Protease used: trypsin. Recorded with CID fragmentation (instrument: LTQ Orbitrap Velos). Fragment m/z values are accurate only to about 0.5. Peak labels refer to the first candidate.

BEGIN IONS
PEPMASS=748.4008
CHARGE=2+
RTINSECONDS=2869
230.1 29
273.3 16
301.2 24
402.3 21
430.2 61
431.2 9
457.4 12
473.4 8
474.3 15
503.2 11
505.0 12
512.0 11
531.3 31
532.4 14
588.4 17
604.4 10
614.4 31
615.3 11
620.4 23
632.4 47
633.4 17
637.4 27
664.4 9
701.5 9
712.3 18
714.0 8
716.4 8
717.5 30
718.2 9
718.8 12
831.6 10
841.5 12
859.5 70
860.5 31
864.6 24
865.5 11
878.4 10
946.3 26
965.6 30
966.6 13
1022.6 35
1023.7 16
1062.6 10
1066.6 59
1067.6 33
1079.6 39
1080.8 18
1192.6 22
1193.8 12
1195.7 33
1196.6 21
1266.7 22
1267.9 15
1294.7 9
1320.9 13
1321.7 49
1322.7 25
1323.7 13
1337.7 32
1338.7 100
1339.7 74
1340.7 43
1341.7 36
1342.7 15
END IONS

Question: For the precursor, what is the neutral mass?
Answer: M = (m/z − 1.00728) × 2 = 1494.787 Da.

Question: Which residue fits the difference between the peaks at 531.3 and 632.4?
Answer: The distance between the peaks is 101.1, which fits the residue mass of threonine (T), 101.0.

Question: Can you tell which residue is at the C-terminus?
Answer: R, arginine.

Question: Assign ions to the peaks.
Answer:
474.3	y4
637.4	y5
864.6	y7
965.6	y8
1066.6	y9
1195.7	y10
301.2	b1
430.2	b2
531.3	b3
632.4	b4
859.5	b6
1022.6	b7
1079.6	b8
1192.6	b9
1321.7	b10
614.4	b4-H2O
841.5	b6-H2O
1062.6	b8-NH3
273.3	a1
402.3	a2
503.2	a3
604.4	a4
717.5	a5
431.2	b2 isotope
532.4	b3 isotope
615.3	b4-H2O isotope
633.4	b4 isotope
860.5	b6 isotope
865.5	y7 isotope
966.6	y8 isotope
1023.7	b7 isotope
1067.6	y9 isotope
1080.8	b8 isotope
1193.8	b9 isotope
1196.6	y10 isotope
1322.7	b10 isotope

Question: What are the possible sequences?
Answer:
#1 (tmt)-AETTLNYGLER, probability 0.99

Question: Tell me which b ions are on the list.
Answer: b1, b2, b3, b4, b6, b7, b8, b9 and b10.

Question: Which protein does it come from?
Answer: Coatomer subunit beta' (PCAL00307_LOCUS3821, A0A7S3ZMY1), residues 263 to 273; it is shared, with other genes numbering 1.